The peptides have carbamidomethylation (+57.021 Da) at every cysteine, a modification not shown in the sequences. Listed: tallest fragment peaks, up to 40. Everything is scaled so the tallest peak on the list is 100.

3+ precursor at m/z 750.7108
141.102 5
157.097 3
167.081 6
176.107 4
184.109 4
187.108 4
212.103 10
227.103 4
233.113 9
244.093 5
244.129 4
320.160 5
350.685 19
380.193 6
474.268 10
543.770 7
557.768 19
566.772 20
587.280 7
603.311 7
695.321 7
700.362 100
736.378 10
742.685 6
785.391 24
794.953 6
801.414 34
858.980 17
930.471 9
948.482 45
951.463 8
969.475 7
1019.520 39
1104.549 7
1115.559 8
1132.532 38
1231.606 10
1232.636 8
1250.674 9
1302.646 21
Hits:
1. DQGNRITPSYVAFTPEGERL - firm
Mods: none
Calculated monoisotopic mass: 2249.1077 Da
Intensity explained: 75%
Bonds covered: 10 of 19
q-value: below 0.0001
From protein: Endoplasmic reticulum chaperone BiP (Hspa5, P20029)
Protein's organism: Mus musculus
Observed mass: 2249.111 Da
Peak identities: y6 700.362; y8 948.482; y9 1019.520; b10 1132.532; y7 801.414; b7 785.391; b12 1302.646; b10(2+) 566.772; b10-H2O(2+) 557.768; y6(2+) 350.685; y4 474.268; b11 1231.606; y8-H2O 930.471; b9-H2O 951.463; b9 969.475; a10 1104.549; y5 603.311; b2 244.093; internal AFT 320.160; internal PE 227.103

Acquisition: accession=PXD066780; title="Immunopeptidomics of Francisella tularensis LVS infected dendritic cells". Enzyme: none (no digestion step). Data were collected on Q Exactive.